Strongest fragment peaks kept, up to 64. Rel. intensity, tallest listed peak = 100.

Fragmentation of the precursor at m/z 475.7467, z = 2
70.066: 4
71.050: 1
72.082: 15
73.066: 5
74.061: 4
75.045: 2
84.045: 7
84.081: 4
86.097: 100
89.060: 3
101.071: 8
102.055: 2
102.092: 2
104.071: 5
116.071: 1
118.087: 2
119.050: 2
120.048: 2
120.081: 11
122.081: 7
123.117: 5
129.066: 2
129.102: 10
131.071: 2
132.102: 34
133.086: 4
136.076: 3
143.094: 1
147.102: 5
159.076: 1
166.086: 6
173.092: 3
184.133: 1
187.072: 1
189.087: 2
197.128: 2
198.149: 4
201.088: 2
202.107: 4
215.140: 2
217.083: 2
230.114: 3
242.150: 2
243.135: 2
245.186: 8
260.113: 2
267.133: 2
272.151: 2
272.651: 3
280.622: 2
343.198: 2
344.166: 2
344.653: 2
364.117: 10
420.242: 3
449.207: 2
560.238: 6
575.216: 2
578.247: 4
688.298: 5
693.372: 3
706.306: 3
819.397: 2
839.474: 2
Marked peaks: 74.06 = immonium T, 84.05 = immonium E-H2O, 86.10 = immonium L/I, 101.07 = immonium Q, 102.06 = immonium E, 132.10 = y1+, 189.09 = a2+, 197.13 = internal IT-H2O, 215.14 = internal IT, 217.08 = b2+, 230.11 = internal TQ, 242.15 = internal QL, 245.19 = y2+, 343.20 = internal ITQ, 364.12 = b3+, 560.24 = b5-H2O+, 578.25 = b5+, 688.30 = b6-H2O+, 706.31 = b6+, 819.40 = b7+
Possible identities:
#1 SEM(ox)ITQLL (98%)
PTMs: oxidation on M3
Mass error: -0.2 ppm
Share of listed intensity explained: 58%
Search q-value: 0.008
Organism: Homo sapiens
Neutral mass: 949.479 Da
Order not shown by the fragments: S1-E2, I4-T5

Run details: The sample material stems from Homo sapiens. Sample conditions: strain: HMy2.C1R transfected with HLA-B*40:02; material: B lymphoblastoid cells; extract: HLA class I-bound peptides (W6/32 immunoaffinity, acid elution). The peptides under study were measured in the absence of a protease digestion step. How were the spectra acquired? On Q Exactive, using HCD.